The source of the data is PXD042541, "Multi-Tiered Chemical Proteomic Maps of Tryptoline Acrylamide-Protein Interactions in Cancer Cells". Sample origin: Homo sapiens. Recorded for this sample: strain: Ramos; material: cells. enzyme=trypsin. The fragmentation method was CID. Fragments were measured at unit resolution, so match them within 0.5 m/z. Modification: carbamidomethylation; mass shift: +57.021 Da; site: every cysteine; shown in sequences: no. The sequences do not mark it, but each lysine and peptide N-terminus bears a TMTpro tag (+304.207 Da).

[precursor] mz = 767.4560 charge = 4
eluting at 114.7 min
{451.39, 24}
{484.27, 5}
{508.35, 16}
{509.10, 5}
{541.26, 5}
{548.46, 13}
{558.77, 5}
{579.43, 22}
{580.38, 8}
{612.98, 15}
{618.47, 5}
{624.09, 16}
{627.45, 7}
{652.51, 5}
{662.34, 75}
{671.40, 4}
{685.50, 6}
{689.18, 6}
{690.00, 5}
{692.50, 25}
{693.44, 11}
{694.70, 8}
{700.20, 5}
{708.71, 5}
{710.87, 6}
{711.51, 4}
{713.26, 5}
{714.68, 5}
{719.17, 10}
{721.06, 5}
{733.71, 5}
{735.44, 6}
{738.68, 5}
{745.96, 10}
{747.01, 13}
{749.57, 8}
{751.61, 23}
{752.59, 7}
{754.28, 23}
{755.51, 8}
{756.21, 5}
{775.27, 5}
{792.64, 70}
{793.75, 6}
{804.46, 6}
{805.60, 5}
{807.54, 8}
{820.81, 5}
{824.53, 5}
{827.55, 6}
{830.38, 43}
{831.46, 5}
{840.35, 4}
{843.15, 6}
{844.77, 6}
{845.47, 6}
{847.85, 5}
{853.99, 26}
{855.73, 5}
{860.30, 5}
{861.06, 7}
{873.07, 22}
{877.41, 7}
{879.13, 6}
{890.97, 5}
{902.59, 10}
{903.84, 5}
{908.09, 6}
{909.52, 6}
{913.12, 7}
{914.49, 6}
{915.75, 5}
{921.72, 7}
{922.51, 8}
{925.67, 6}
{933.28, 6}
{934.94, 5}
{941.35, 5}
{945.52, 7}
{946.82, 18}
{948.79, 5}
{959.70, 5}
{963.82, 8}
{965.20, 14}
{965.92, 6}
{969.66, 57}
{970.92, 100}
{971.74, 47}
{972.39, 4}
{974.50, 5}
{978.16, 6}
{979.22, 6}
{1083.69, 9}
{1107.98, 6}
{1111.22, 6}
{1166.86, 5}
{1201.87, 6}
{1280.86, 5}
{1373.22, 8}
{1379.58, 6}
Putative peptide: QTKEEVLKDFEDLAGK
Reliability: almost certain, 99%
Also possible: none in contention
Modifications: only the fixed ones | Monoisotopic mass: 3065.7755 Da | Error: +6.3 ppm | Intensity explained: 36% | Bonds covered: 10 of 15 | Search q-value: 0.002 | Protein match: tRNA (guanine(6)-N(2))-methyltransferase THUMP3 (THUMPD3, Q9BV44) | Location: 108-123 | Protein's organism: Homo sapiens | Residues the ladder does not order: Q1-E4, V6-L7, F10-E11
Fragment annotation:
  451.39 y1
  508.35 y2
  548.46 b4++
  579.43 y3
  580.38 y3 13C
  612.98 b5++
  624.09 b8+++
  662.34 b9+++ or b6++
  692.50 y4
  693.44 y4 13C
  719.17 b7++
  754.28 b11+++
  792.64 b12+++
  807.54 y5
  830.38 b13+++
  853.99 b14+++
  1083.69 y7